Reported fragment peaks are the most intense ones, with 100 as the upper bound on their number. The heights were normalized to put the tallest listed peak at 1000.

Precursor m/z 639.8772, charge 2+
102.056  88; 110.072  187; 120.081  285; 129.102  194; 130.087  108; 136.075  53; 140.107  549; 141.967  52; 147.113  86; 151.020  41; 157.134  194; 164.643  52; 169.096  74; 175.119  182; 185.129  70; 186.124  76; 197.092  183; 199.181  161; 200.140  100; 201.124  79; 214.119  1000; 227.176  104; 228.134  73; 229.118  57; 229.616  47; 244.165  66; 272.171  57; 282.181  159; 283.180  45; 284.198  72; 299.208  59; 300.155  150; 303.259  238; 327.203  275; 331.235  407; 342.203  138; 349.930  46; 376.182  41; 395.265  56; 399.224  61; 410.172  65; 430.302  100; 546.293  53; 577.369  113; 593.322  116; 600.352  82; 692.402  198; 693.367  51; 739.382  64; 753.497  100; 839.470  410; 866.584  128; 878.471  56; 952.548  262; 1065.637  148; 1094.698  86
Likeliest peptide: VNILFDFVK(prop)K, 90%
Elemental formula: C63H99N13O15
Calculated mass: 1277.7384 Da
Bonds covered: 8 of 9
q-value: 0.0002
From protein: Eukaryotic translation initiation factor 5 (EIF5, P55010)
Position in protein: 240-249
Species: Homo sapiens
Order taken from the database: V1-N2
Assigned peaks: 120.081 = imm F | 129.102 = y1-H2O+ | 130.087 = y1-NH3+ | 147.113 = y1+ | 186.124 = a2+ | 197.092 = b2-NH3+ | 199.181 = int(IL-CO) | 200.140 = int(NI-CO) | 214.119 = b2+ | 227.176 = int(IL) | 228.134 = int(NI) | 284.198 = int(VK(prop)) | 299.208 = a3+ | 327.203 = b3+ | 331.235 = y2+ | 410.172 = int(FDF) | 430.302 = y3+ | 546.293 = int(DFVK(prop)) | 577.369 = y4+ | 692.402 = y5+ | 839.470 = y6+ | 952.548 = y7+ | 1065.637 = y8+

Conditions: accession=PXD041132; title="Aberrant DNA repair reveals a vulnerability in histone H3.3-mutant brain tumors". The sample comes from Homo sapiens. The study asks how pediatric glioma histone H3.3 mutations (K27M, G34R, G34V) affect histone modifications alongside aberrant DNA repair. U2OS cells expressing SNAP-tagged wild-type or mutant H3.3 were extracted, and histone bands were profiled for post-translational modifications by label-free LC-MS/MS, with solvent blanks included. Experimental condition: strain: U2OS; material: cells (histone gel bands from total extract). Enzyme: trypsin. Instrument = Q Exactive HF; fragmentation = HCD.